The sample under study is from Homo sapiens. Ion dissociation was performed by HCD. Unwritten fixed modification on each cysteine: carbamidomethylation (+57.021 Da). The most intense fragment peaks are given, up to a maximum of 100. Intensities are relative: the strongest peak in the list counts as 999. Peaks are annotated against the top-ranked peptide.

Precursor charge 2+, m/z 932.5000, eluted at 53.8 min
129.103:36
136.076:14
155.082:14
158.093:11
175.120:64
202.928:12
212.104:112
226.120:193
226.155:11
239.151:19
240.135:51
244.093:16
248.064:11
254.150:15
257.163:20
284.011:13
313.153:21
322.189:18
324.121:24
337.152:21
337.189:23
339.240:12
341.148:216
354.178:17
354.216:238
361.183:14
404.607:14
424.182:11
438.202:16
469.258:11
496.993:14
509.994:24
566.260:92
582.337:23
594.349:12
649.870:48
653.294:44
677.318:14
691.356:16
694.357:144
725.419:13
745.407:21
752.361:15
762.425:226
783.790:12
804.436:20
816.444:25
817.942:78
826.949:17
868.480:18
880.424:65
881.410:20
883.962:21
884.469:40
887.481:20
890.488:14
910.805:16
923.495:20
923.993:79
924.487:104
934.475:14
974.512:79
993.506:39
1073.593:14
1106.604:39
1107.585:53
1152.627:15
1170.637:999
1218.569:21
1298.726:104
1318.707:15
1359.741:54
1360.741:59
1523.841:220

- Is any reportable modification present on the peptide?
  No.

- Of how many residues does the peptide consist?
  The peptide has 16 residues.

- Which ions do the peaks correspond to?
  y1 = 175.120, y2 = 322.189, y3 = 469.258, y4 = 582.337, y6 = 816.444, y7 = 887.481, y8 = 974.512, y9 = 1073.593, y10 = 1170.637, y11 = 1298.726, y11^2 = 649.870, y13 = 1523.841, y13^2 = 762.425, y14^2 = 826.949, y15^2 = 883.962, b2 = 212.104, b3 = 341.148, b4 = 438.202, b5 = 566.260, b6 = 694.357, b8 = 890.488, y1-17 = 158.093, y10-18 = 1152.627, y14-18^2 = 817.942, b3-17 = 324.121, a3 = 313.153, precursor-18^2 = 923.495, precursor-17^2 = 923.993, int PQ = 226.120, int KP = 226.155, int NE = 244.093, int QK = 257.163, int PQK = 354.216, Imm-Y = 136.076, y15^2+i = 884.469, precursor-17^2+i = 924.487

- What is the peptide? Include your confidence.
  #1 PNEPQKPVSAYALFFR	99%

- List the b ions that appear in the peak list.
  b2, b3, b4, b5, b6 and b8.